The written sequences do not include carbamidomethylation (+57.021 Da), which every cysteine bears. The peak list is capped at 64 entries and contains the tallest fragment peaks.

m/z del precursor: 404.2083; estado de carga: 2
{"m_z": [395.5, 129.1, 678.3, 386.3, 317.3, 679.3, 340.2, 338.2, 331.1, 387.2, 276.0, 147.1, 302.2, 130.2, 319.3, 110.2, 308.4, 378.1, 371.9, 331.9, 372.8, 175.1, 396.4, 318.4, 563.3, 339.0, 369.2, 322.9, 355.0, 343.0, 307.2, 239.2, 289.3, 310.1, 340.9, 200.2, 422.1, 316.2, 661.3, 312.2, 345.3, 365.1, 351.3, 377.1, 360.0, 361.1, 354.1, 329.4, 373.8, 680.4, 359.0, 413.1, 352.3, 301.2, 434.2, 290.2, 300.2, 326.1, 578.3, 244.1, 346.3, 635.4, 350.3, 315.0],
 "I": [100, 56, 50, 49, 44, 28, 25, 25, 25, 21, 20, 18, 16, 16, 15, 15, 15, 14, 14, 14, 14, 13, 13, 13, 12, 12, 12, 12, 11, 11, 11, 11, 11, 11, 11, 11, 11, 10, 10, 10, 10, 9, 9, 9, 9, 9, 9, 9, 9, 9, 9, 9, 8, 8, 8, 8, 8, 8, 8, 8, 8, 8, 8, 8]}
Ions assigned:
mz,ion
110.2,immonium H
129.1,y_1-H2O
147.1,y_1
308.4,b_3
395.5,prec-H2O++
413.1,y_3
Rank 1: VAHSHEK
Estimated confidence: very strong, 98%
Molecular formula: C34H54N12O11 | Monoisotopic mass: 806.4035 Da | Error: -1.8 ppm | Explained intensity: 21% | Cleavages seen: 3 of 6 | Protein: Elongin-A (Eloa, Q8CB77) | Position in protein: 145-151 | Measured neutral mass: 806.402 Da | Order not shown by the fragments: V1-H3, H5-E6

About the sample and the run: The sample derives from Mus musculus. Sample details: material: foetal testis; time: embryonic day 16.5; genotype: wild type; treatment: benzonase; extract: anti-HA immunoprecipitation. Protein digestion was performed with trypsin. Fragmentation by HCD; spectra measured on Orbitrap Fusion Lumos. Fragment tolerance: 0.5 m/z.